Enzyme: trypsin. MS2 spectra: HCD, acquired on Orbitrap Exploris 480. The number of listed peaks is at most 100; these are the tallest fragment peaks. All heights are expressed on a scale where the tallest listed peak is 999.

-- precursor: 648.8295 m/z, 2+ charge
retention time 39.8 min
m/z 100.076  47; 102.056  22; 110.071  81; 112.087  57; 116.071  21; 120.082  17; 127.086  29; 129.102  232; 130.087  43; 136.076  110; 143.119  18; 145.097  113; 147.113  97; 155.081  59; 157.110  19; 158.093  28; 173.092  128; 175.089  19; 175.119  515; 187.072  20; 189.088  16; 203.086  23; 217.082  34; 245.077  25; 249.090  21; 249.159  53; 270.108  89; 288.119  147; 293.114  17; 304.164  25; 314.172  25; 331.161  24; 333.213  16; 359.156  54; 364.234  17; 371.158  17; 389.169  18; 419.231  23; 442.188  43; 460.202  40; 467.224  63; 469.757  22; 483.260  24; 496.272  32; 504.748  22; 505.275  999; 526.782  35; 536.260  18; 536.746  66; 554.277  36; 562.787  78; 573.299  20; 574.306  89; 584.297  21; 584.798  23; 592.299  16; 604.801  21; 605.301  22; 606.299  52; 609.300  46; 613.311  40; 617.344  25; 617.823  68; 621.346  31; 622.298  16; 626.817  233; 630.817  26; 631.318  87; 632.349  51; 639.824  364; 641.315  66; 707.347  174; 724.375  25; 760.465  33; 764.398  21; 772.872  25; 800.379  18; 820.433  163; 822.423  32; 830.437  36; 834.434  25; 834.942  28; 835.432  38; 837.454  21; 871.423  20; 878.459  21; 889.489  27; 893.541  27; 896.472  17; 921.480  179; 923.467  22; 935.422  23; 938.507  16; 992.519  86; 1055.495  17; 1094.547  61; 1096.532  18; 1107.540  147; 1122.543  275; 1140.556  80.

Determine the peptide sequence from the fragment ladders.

A precursor at m/z 648.8295 with charge 2+ means a neutral mass of 1295.644 Da.

With water plus a proton (19.018) as the starting point, the y ladder from the C-terminus reads:
y1 175.119: +156.101 = R
y2 304.164: +129.045 = E
y3 467.224: +163.060 = Y
y5 724.375: +257.151 = tentatively E + K, or R + T, order unknown
y6 837.454: +113.079 = L/I
y7 938.507: +101.053 = T
How far from the last y ion to MH+? 358.14 = a gap that this step does not resolve

b ladder as read from the N-terminus, with a proton (1.007) as the base:
b2 173.092: +172.085 = tentatively A + T, order unknown
b3 288.119: +115.027 = D
b4 359.156: +71.037 = A
b5 460.202: +101.046 = T
b(n) 830.437: +370.235 = a gap that this step does not resolve
b(n) 1122.543: +292.106 = tentatively E + Y, order unknown
The whole peptide (MH+ - H2O) lies 156.10 above the last b ion, matching R

These steps get as far as [172.085]DATL[257.151]YER, leaving the gaps open. Read L as L or I.

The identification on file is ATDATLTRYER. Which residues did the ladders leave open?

AT accounts for the 172.085 gap (calc. 172.085).
TR accounts for the 257.151 gap (calc. 257.149).
Calculated mass 1295.647 Da; observed 1295.644 Da.

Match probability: 99%
Annotation: [(102.06, "E immonium"), (112.09, "R-NH3 immonium"), (136.08, "Y immonium"), (145.10, "a2"), (155.08, "b2-H2O"), (157.11, "y1-H2O"), (158.09, "y1-NH3"), (173.09, "b2"), (175.12, "y1"), (187.07, "internal DA"), (189.09, "internal TD-CO"), (217.08, "internal TD"), (270.11, "b3-H2O"), (288.12, "b3"), (293.11, "internal YE"), (304.16, "y2"), (331.16, "a4"), (359.16, "b4"), (389.17, "internal TDAT"), (419.23, "y6 2+"), (442.19, "b5-H2O"), (460.20, "b5"), (467.22, "y3"), (469.76, "y7 2+"), (496.27, "y8-H2O 2+"), (505.28, "y8 2+"), (554.28, "y9-NH3 2+"), (562.79, "y9 2+"), (604.80, "y10-NH3 2+"), (605.30, "y10-NH3 2+ isotope"), (606.30, "y4-NH3"), (613.31, "y10 2+"), (639.82, "precursor-H2O 2+"), (707.35, "y5-NH3"), (724.38, "y5"), (820.43, "y6-NH3"), (830.44, "b8"), (837.45, "y6"), (921.48, "y7-NH3"), (938.51, "y7"), (992.52, "y8-NH3"), (1094.55, "a10"), (1107.54, "y9-NH3"), (1122.54, "b10")]